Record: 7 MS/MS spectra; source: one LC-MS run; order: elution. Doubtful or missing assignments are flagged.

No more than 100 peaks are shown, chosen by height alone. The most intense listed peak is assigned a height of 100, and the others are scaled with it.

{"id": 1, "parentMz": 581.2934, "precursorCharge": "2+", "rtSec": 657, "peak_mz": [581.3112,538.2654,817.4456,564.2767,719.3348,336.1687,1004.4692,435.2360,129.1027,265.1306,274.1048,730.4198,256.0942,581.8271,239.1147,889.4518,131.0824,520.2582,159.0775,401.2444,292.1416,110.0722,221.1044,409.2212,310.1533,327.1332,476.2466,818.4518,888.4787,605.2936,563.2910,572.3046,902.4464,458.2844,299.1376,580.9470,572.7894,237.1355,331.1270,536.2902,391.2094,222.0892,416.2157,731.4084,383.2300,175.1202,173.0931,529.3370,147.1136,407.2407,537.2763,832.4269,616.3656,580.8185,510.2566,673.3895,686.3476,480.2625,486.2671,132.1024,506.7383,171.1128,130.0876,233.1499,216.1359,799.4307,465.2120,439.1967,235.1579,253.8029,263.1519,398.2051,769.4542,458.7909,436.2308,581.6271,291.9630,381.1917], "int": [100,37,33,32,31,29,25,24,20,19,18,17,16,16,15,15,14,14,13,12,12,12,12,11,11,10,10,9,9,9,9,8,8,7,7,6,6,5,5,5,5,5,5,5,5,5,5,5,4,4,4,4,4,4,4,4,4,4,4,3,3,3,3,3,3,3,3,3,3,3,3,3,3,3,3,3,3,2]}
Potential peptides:
  GDTASGGSKPATL (high)
Mods: none
Precursor mass error: +4.2 ppm
Bonds covered: 9 of 12
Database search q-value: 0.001
Neutral mass: 1160.572 Da
Peptide ends: one end was not made by the enzyme
Assignments: 132.1024 = y(1), 233.1499 = y(2), 256.0942 = b(3)-H2O, 274.1048 = b(3), 327.1332 = b(4)-H2O, 383.2300 = y(4)-H2O, 401.2444 = y(4), 409.2212 = y(9)++, 436.2308 = y(10)-NH3++, 486.2671 = y(11)-H2O++, 506.7383 = b(12)-H2O++, 529.3370 = y(5), 572.7894 = p-NH3++, 616.3656 = y(6), 673.3895 = y(7), 730.4198 = y(8), 799.4307 = y(9)-H2O, 817.4456 = y(9), 818.4518 = y(9) 13C, 888.4787 = y(10)

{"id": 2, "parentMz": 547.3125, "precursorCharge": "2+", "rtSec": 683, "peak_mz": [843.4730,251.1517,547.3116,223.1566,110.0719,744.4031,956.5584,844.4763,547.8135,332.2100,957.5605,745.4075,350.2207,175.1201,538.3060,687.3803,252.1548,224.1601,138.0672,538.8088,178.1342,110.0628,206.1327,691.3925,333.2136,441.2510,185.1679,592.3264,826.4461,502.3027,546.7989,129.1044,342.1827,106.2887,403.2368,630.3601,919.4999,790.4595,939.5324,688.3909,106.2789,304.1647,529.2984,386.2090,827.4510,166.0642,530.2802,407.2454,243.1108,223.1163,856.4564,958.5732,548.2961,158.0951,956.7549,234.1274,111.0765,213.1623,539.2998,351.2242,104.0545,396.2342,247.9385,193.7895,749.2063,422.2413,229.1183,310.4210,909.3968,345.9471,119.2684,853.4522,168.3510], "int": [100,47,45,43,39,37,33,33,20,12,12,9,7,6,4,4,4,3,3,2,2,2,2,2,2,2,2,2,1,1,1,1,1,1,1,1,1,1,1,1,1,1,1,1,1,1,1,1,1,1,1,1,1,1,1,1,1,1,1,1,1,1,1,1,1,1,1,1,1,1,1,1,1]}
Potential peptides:
  HLVGGQVVER (high)
Mods: none
Precursor mass error: +5.9 ppm
Bonds covered: 9 of 9
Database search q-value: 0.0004
Neutral mass: 1092.610 Da
Peptide ends: one end was not made by the enzyme
Assignments: 110.0719 = imm H, 111.0765 = imm H 13C, 158.0951 = y(1)-NH3, 175.1201 = y(1), 185.1679 = LV-CO internal, 213.1623 = LV internal, 223.1566 = a(2), 224.1601 = a(2) 13C, 229.1183 = VE internal, 243.1108 = GGQ internal, 251.1517 = b(2), 252.1548 = b(2) 13C, 304.1647 = y(2), 332.2100 = b(3)-H2O, 333.2136 = b(3)-H2O 13C, 350.2207 = b(3), 351.2242 = b(3) 13C, 386.2090 = y(3)-NH3, 403.2368 = y(3), 407.2454 = b(4), 422.2413 = y(8)++, 502.3027 = y(4), 538.3060 = p-H2O++, 538.8088 = p-H2O++ 13C, 547.3116 = p++, 547.8135 = p++ 13C, 592.3264 = b(6), 630.3601 = y(5), 687.3803 = y(6), 691.3925 = b(7), 744.4031 = y(7), 745.4075 = y(7) 13C, 790.4595 = b(8), 826.4461 = y(8)-NH3, 827.4510 = y(8)-NH3 13C, 843.4730 = y(8), 844.4763 = y(8) 13C, 919.4999 = b(9), 939.5324 = y(9)-NH3, 956.5584 = y(9), 957.5605 = y(9) 13C

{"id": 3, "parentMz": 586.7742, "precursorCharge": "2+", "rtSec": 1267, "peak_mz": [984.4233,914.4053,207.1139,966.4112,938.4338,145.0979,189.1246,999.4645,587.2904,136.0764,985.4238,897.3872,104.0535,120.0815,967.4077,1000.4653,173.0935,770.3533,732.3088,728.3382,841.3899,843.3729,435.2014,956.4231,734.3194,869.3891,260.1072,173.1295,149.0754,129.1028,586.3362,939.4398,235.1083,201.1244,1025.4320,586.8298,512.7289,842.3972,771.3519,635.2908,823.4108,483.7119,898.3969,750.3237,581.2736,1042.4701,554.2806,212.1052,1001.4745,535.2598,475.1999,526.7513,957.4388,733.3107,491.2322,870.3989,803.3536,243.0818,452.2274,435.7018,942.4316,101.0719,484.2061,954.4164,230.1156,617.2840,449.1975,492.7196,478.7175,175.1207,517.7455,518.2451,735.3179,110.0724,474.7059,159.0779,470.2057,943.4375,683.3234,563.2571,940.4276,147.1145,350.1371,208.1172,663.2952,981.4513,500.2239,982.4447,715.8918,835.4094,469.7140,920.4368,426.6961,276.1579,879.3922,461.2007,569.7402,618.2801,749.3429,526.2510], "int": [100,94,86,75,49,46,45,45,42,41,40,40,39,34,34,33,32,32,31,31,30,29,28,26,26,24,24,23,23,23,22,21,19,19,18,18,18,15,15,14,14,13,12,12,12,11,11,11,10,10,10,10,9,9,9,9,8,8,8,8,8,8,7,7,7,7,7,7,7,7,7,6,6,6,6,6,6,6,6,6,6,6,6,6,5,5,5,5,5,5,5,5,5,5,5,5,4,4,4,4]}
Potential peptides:
  SFDGRGNYSLG (high)
Mods: none
Precursor mass error: +6.9 ppm
Bonds covered: 6 of 10
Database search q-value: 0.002
Neutral mass: 1171.534 Da
Peptide ends: one end was not made by the enzyme
Assignments: 120.0815 = imm F, 136.0764 = imm Y, 189.1246 = y(2), 207.1139 = a(2), 208.1172 = a(2) 13C, 235.1083 = b(2), 276.1579 = y(3), 350.1371 = b(3), 449.1975 = b(8)++, 461.2007 = y(9)-NH3++, 469.7140 = y(9)++, 483.7119 = b(9)-H2O++, 484.2061 = b(9)-NH3++, 492.7196 = b(9)++, 535.2598 = y(5)-H2O, 563.2571 = b(5), 734.3194 = b(7), 735.3179 = b(7) 13C, 823.4108 = y(8), 869.3891 = a(8), 870.3989 = a(8) 13C, 879.3922 = b(8)-H2O, 897.3872 = b(8), 898.3969 = b(8) 13C, 920.4368 = y(9)-H2O, 938.4338 = y(9), 939.4398 = y(9) 13C, 956.4231 = a(9), 966.4112 = b(9)-H2O, 967.4077 = b(9)-H2O 13C, 984.4233 = b(9), 985.4238 = b(9) 13C

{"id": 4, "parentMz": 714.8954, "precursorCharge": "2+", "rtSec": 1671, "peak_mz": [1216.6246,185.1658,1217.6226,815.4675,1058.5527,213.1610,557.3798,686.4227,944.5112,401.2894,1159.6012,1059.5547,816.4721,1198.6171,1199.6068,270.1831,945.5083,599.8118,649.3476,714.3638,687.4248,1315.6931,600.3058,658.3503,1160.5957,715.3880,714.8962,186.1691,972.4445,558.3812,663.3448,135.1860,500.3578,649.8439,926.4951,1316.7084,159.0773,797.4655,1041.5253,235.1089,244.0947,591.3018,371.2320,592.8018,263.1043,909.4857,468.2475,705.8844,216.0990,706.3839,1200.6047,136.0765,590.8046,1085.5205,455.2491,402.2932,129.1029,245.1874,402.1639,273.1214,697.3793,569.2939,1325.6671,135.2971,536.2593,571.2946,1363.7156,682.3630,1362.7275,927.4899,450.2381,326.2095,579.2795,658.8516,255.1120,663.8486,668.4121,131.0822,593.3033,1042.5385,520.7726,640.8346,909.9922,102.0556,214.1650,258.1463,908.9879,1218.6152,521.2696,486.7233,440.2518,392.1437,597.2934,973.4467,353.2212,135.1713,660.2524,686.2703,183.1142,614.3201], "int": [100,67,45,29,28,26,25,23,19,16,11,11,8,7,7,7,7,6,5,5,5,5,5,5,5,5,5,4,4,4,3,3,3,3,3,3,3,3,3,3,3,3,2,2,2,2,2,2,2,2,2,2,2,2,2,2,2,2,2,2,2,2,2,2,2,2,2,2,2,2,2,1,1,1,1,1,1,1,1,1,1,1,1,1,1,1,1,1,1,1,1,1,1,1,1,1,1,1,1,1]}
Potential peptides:
  LVGTNEEEGVRIL (high)
Mods: none
Precursor mass error: +10.0 ppm
Bonds covered: 12 of 12
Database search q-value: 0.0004
Neutral mass: 1427.776 Da
Peptide ends: one end was not made by the enzyme
Assignments: 102.0556 = imm E, 131.0822 = GT-CO internal, 159.0773 = GT internal, 185.1658 = a(2), 186.1691 = a(2) 13C, 213.1610 = b(2), 214.1650 = b(2) 13C, 216.0990 = TN internal, 244.0947 = NE internal, 245.1874 = y(2), 255.1120 = GTN-H2O internal, 258.1463 = VGT internal, 270.1831 = b(3), 273.1214 = GTN internal, 353.2212 = b(4)-H2O, 371.2320 = b(4), 401.2894 = y(3), 402.1639 = GTNE internal, 402.2932 = y(3) 13C, 468.2475 = b(5)-NH3, 500.3578 = y(4), 520.7726 = y(9)-H2O++, 521.2696 = y(9)-H2O++ 13C, 557.3798 = y(5), 558.3812 = y(5) 13C, 571.2946 = y(10)-H2O++, 592.8018 = b(11)++, 593.3033 = b(11)++ 13C, 597.2934 = b(6)-NH3, 599.8118 = y(11)-H2O++, 600.3058 = y(11)-NH3++, 614.3201 = b(6), 640.8346 = b(12)-NH3++, 649.3476 = b(12)++, 649.8439 = b(12)++ 13C, 658.3503 = y(12)++, 658.8516 = y(12)++ 13C, 668.4121 = y(6)-H2O, 686.4227 = y(6), 687.4248 = y(6) 13C, 705.8844 = p-H2O++, 706.3839 = p-H2O++ 13C, 714.8962 = p++, 815.4675 = y(7), 816.4721 = y(7) 13C, 926.4951 = y(8)-H2O, 944.5112 = y(8), 945.5083 = y(8) 13C, 1041.5253 = y(9)-NH3, 1058.5527 = y(9), 1059.5547 = y(9) 13C, 1159.6012 = y(10), 1160.5957 = y(10) 13C, 1198.6171 = y(11)-H2O, 1216.6246 = y(11), 1217.6226 = y(11) 13C, 1218.6152 = y(11) 13C2, 1315.6931 = y(12)

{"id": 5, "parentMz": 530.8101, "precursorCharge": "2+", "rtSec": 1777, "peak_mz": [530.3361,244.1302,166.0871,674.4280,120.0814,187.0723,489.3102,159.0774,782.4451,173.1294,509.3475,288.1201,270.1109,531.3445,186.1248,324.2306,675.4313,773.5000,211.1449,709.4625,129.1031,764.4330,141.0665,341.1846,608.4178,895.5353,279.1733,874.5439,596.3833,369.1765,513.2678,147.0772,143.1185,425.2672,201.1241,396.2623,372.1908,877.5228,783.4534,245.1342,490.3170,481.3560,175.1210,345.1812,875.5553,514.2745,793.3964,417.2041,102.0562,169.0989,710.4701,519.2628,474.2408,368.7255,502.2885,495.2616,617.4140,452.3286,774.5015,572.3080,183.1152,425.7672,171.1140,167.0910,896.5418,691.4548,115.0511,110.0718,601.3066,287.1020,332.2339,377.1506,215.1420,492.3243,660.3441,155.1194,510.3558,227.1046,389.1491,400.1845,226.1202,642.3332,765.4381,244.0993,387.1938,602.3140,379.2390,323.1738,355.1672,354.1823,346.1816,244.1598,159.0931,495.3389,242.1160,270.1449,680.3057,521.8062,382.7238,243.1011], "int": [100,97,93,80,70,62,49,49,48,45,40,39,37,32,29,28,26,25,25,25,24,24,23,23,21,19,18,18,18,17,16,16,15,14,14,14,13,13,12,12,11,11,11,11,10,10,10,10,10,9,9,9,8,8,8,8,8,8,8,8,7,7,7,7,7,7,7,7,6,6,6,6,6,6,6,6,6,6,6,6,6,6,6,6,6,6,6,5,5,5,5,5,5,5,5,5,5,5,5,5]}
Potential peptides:
  GETVGKPLIF (high)
Mods: none
Precursor mass error: +8.7 ppm
Bonds covered: 7 of 9
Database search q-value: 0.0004
Neutral mass: 1059.606 Da
Peptide ends: one end was not made by the enzyme
Assignments: 102.0562 = imm E, 120.0814 = imm F, 159.0774 = a(2), 166.0871 = y(1), 167.0910 = y(1) 13C, 173.1294 = TV-CO internal, 183.1152 = TV-H2O internal, 186.1248 = GK internal, 187.0723 = b(2), 201.1241 = TV internal, 211.1449 = PL internal, 270.1109 = b(3)-H2O, 279.1733 = y(2), 288.1201 = b(3), 324.2306 = PLI internal, 369.1765 = b(4)-H2O, 382.7238 = b(8)-H2O++, 387.1938 = b(4), 396.2623 = GKPL internal, 452.3286 = KPLI internal, 489.3102 = y(4), 490.3170 = y(4) 13C, 521.8062 = p-H2O++, 572.3080 = b(6), 617.4140 = y(5), 674.4280 = y(6), 675.4313 = y(6) 13C, 764.4330 = b(8)-H2O, 765.4381 = b(8)-H2O 13C, 773.5000 = y(7), 774.5015 = y(7) 13C, 782.4451 = b(8), 783.4534 = b(8) 13C, 874.5439 = y(8), 877.5228 = b(9)-H2O, 895.5353 = b(9), 896.5418 = b(9) 13C

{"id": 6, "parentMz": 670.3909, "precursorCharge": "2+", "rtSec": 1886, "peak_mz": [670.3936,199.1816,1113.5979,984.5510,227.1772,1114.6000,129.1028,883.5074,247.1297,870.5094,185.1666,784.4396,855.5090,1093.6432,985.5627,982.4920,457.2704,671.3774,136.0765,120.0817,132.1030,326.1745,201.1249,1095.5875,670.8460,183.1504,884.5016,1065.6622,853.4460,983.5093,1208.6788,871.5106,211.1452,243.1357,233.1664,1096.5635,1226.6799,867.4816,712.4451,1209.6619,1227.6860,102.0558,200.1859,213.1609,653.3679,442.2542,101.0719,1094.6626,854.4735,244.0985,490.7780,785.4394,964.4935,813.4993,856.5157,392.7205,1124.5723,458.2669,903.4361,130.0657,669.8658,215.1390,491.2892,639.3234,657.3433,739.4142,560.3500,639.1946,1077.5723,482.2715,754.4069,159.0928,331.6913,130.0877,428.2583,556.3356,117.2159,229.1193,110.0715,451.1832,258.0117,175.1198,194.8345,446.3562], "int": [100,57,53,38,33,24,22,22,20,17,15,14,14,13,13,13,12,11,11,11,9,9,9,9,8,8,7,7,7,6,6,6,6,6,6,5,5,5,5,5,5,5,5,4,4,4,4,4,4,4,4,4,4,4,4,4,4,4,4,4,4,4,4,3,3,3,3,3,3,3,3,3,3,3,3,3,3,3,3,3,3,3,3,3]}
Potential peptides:
  LLENGTRVPIDL (fairly high)
Mods: none
Precursor mass error: +12.3 ppm
Bonds covered: 11 of 11
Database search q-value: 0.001
Neutral mass: 1338.767 Da
Peptide ends: one end was not made by the enzyme
Assignments: 102.0558 = imm E, 132.1030 = y(1), 183.1504 = PI-CO internal, 199.1816 = a(2), 200.1859 = a(2) 13C, 211.1452 = PI internal, 215.1390 = LE-CO internal, 227.1772 = b(2), 229.1193 = y(2)-H2O, 243.1357 = LE internal, 247.1297 = y(2), 326.1745 = PID internal, 392.7205 = b(7)++, 442.2542 = b(8)++, 457.2704 = y(4), 482.2715 = b(9)-NH3++, 490.7780 = b(9)++, 556.3356 = y(5), 712.4451 = y(6), 784.4396 = b(7), 785.4394 = b(7) 13C, 813.4993 = y(7), 855.5090 = a(8), 856.5157 = a(8) 13C, 870.5094 = y(8), 871.5106 = y(8) 13C, 883.5074 = b(8), 984.5510 = y(9), 985.5627 = y(9) 13C, 1093.6432 = b(10), 1095.5875 = y(10)-H2O, 1096.5635 = y(10)-NH3, 1113.5979 = y(10), 1114.6000 = y(10) 13C, 1208.6788 = b(11), 1209.6619 = y(11)-NH3, 1226.6799 = y(11), 1227.6860 = y(11) 13C

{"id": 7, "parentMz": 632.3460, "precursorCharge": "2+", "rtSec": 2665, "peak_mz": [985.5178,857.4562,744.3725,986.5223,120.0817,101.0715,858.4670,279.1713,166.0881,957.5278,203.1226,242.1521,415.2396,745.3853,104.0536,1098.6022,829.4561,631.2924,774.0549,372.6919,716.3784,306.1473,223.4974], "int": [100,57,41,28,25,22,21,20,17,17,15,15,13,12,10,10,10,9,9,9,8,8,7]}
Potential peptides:
  MVERDILQLF (medium)
Neutral mass: 1262.677 Da
Assignments: 101.0715 = imm Q, 104.0536 = imm M, 120.0817 = imm F, 166.0881 = y(1), 203.1226 = a(2), 242.1521 = LQ internal, 279.1713 = y(2), 372.6919 = b(6)++, 716.3784 = a(6), 744.3725 = b(6), 857.4562 = b(7), 858.4670 = b(7) 13C, 957.5278 = a(8), 985.5178 = b(8), 986.5223 = b(8) 13C, 1098.6022 = b(9)

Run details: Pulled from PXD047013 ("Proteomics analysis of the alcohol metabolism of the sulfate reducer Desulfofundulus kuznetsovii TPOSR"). Sample organism: Desulfofundulus sp. TPOSR. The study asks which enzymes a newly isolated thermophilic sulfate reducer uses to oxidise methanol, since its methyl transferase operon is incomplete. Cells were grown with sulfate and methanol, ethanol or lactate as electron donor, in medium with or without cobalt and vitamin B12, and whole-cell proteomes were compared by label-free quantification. Sample details: strain: TPOSR (DSM 110707); genome: GCF_011393055.1; material: cells; treatment: methanol (20 mM) as electron donor; time: mid-exponential phase. Protein cleavage by trypsin. Tandem mass spectra were obtained on Orbitrap Exploris 480 by means of HCD fragmentation.